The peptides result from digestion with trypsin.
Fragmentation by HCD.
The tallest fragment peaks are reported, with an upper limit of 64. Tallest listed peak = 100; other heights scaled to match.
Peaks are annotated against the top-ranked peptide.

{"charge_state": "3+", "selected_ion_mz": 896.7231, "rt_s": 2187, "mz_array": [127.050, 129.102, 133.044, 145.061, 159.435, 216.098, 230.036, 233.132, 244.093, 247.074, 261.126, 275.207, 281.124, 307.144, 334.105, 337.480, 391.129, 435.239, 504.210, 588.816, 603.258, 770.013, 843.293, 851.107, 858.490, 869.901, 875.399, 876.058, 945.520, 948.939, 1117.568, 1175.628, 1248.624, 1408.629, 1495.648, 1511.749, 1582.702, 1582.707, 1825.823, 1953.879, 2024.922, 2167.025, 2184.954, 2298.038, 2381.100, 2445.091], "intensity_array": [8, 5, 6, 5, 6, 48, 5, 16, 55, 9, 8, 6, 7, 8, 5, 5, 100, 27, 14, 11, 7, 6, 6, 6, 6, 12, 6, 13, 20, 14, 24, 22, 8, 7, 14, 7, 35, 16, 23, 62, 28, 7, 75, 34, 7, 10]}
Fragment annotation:
ion	m/z
y2 +KK	275.207
y3 +C[Carbamidomethyl]	435.239
y8	858.490
y9 +S	945.520
y11 +GD	1117.568
y13 +C[Carbamidomethyl]M	1408.629
y15 +SS	1582.702
y17++ +GV	869.901
y18 +S	1825.823
y19++ +A	948.939
y20 +G	1953.879
y21 +A	2024.922
y22 +C[Carbamidomethyl]	2184.954
y23 +I	2298.038
y24 +M[Oxidation]	2445.091
b2 +[Carbamidomethyl]-DA	244.093
b3 +M[Oxidation]	391.129
b4 +I	504.210
y1-H2O	129.102
a1	145.061
a2	216.098
M[Oxidation]I-CO internal	233.132
M[Oxidation]I internal	261.126
imm C(cam)	133.044
Possible peptides:
#1 [Carbamidomethyl]-DAM[Oxidation]IC[Carbamidomethyl]AGASGVSSC[Carbamidomethyl]MGDSGGPLVC[Carbamidomethyl]KK 65%
#2 D[Carbamidomethyl]AM[Oxidation]IC[Carbamidomethyl]AGASGVSSC[Carbamidomethyl]MGDSGGPLVC[Carbamidomethyl]KK 10%
These differ only in where the modification sits.
Observed mass: 2687.147 Da